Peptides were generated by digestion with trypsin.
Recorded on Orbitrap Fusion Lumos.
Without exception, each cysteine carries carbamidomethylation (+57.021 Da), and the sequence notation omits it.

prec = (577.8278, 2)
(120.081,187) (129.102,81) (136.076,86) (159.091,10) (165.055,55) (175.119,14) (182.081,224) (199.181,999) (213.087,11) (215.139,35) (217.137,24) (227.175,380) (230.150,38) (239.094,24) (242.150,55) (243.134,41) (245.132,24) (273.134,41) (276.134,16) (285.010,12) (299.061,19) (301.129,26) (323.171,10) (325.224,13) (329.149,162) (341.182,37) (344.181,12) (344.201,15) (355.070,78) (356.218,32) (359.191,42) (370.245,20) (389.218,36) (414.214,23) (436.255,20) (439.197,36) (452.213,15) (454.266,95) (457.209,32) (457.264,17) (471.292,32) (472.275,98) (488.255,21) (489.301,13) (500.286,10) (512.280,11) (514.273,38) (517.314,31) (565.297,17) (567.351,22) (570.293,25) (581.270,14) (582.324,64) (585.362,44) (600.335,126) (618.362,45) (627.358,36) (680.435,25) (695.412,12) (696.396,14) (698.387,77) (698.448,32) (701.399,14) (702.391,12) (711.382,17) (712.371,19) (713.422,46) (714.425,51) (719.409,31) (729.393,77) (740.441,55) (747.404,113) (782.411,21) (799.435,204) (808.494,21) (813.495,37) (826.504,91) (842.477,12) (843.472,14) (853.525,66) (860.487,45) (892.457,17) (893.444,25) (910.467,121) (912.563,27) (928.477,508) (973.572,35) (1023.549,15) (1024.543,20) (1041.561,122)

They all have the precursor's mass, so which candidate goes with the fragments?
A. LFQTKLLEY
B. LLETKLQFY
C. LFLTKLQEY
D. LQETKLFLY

(B)

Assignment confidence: firm
What each peak is: [(120.081, "imm. F"), (136.076, "imm. Y"), (182.081, "y1"), (199.181, "a2"), (215.139, "int(LE-CO)"), (227.175, "b2"), (230.150, "int(TK)"), (242.150, "int(LQ)"), (243.134, "int(LE)"), (276.134, "int(QF)"), (329.149, "y2"), (341.182, "y5-NH3 2+"), (344.181, "int(LET)"), (356.218, "b3"), (359.191, "int(ETK)"), (370.245, "int(KLQ)"), (389.218, "int(LQF)"), (439.197, "y3-H2O"), (457.209, "y3"), (457.264, "b4"), (471.292, "int(TKLQ)"), (472.275, "int(LETK)"), (512.280, "y8-H2O 2+"), (517.314, "int(KLQF)"), (567.351, "b5-H2O"), (570.293, "y4"), (585.362, "b5"), (680.435, "b6-H2O"), (698.387, "y5"), (698.448, "b6"), (782.411, "y6-NH3"), (799.435, "y6"), (808.494, "b7-H2O"), (826.504, "b7"), (910.467, "y7-H2O"), (928.477, "y7"), (973.572, "b8"), (1023.549, "y8-H2O"), (1024.543, "y8-NH3"), (1041.561, "y8")]